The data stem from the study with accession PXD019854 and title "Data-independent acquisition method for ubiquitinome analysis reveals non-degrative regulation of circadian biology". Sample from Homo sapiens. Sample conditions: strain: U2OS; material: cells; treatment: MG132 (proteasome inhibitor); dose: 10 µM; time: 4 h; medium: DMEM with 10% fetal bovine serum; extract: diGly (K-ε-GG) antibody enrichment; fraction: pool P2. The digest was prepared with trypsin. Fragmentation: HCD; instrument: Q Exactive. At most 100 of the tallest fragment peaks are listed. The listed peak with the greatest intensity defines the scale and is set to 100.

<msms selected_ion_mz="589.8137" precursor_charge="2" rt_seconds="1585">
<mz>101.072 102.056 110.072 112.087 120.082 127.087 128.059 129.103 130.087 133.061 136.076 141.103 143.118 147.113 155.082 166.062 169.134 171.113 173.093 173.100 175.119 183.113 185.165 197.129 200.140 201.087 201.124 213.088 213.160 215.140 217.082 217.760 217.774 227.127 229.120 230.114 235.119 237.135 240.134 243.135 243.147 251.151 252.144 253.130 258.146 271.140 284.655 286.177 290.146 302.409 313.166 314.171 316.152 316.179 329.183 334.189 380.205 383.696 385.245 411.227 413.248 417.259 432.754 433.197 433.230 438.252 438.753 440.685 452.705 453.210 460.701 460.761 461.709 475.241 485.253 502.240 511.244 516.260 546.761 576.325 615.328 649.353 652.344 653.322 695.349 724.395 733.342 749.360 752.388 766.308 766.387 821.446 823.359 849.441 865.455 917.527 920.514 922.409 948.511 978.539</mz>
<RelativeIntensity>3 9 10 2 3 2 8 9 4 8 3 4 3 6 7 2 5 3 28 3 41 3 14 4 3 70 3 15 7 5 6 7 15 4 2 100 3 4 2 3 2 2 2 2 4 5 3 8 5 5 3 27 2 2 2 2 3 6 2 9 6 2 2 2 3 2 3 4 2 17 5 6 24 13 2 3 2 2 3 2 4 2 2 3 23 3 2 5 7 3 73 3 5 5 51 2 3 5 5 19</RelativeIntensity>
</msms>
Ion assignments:
ion	m/z
y1 +R	175.119
y2 +D	290.146
y3 +Y	453.210
y4 +K(+114.04)	695.349
y5 +A	766.387
y5²⁺	383.696
y6 +V	865.455
y6²⁺	433.230
y7 +I	978.539
b2 +AE	201.087
b3 +I	314.171
y5-NH3	749.360
a2	173.093
a3	286.177
int VA-CO	143.118
int VA	171.113
int IV-CO	185.165
int IV	213.160
int EI-CO	215.140
int EI	243.135
int VAK(+114.04)	413.248
imm(E)	102.056
imm(R-NH3)	112.087
imm(Y)	136.076
Assignment: AEIVAK(+114.04)YDR
Est. probability: 99%
Precursor error: +3.1 ppm
Bond coverage: 7 of 8
Taxon: Homo sapiens
Residues the ladder does not order: A1-E2